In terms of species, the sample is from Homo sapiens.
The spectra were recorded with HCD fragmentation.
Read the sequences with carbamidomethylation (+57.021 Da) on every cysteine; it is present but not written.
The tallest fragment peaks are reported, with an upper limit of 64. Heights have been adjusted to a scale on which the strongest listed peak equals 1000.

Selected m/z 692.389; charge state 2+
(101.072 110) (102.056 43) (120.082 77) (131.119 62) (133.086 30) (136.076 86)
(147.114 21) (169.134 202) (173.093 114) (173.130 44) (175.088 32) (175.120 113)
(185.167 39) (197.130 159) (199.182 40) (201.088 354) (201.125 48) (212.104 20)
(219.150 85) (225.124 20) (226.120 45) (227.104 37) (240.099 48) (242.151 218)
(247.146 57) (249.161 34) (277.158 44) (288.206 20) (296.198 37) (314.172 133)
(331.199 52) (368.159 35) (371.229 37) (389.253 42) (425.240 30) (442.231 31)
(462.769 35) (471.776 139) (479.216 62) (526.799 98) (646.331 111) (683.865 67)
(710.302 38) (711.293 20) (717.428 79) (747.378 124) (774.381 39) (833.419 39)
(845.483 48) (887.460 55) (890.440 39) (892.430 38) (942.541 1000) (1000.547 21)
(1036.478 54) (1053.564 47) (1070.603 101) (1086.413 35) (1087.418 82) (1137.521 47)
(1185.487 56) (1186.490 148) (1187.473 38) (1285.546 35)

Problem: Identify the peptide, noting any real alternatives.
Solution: AEIQPQTQVTLR 99%

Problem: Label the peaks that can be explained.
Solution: Imm-Q 101.072, Imm-E 102.056, a2 173.093, internal VT-CO 173.130, y1 175.120, b2 201.088, internal VT 201.125, internal QP 226.120, internal IQ 242.151, y2 288.206, b3 314.172, y3 389.253, b4 442.231, y8-H2O 2+ 462.769, y8 2+ 471.776, y9-H2O 2+ 526.799, parent-NH3 2+ 683.865, y6 717.428, y7 845.483, y8 942.541, y9-NH3 1053.564, y9 1070.603

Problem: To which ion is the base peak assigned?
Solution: At m/z 942.541: y8, corresponding to the last 8 residues (PQTQVTLR), charge 1+.

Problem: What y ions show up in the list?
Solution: y1, y2, y3, y6, y7, y8 and y9.

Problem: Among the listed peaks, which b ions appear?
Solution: b2, b3 and b4.